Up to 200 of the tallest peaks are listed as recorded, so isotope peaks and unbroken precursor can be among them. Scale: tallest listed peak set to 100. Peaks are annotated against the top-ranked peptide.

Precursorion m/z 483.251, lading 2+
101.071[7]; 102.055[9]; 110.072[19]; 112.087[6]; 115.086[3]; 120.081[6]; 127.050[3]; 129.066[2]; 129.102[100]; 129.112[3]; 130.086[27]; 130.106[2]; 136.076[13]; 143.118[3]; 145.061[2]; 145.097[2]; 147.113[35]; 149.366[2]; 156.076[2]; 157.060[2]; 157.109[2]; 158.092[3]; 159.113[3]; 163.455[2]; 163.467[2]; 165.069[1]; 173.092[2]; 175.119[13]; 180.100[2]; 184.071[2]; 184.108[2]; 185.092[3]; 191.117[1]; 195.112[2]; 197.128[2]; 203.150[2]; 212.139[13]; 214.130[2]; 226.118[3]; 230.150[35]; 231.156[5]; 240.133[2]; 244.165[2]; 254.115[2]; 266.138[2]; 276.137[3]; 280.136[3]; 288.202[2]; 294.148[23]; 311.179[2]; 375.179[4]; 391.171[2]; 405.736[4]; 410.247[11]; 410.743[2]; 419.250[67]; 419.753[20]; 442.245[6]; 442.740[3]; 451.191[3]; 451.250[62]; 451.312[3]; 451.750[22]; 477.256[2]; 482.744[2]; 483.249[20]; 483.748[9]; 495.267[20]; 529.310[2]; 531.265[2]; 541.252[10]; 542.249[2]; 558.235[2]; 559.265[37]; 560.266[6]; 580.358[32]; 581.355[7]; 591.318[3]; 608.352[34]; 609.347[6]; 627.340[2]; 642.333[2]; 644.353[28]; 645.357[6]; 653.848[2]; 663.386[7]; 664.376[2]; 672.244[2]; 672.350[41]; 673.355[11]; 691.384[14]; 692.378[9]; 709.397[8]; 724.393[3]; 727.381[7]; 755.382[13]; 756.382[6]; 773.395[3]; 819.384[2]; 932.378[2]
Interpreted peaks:
y1 +K: 147.113
y2 +M(ox): 294.148
y5 +PSI: 591.318
b3 +RM(ox)A: 375.179
b5 +PS: 559.265
b5 2+: 280.136
b6 +I: 672.350
b7 +M(ox): 819.384
y1-H2O: 129.102
y1-NH3: 130.086
y2-CH4SO: 230.150
y2-H2O: 276.137
b5-CH4SO: 495.267
b5-H2O: 541.252
b6-CH4SO: 608.352
b7-CH4SO: 755.382
a1: 129.112
a6: 644.353
prec-CH4SO 2+: 451.250
prec 2+: 483.249
imm. R-NH3: 112.087
y1-H2O iso1: 130.106
y2-CH4SO iso1: 231.156
prec-CH4SO 2+ iso1: 451.750
prec 2+ iso1: 483.748
b5 iso1: 560.266
a6 iso1: 645.357
b6 iso1: 673.355
b7-CH4SO iso1: 756.382
Top hit: RM(ox)APSIM(ox)K
Estimated probability: 0.90
Lower-ranked matches: nothing close
Formula: C39H72N12O12S2
Theoretical neutral mass: 964.4834 Da
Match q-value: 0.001
Species: Sus scrofa
Residues whose order the peaks leave open: R1-A3, P4-S5

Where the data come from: In terms of species, the sample is from Sus scrofa domesticus. Conditions of this sample: strain: primary endometrial cells; material: extracellular vesicles from cell culture medium; medium: DMEM without fetal bovine serum. Digestion protease: trypsin. The experiment used Q Exactive as its mass spectrometer.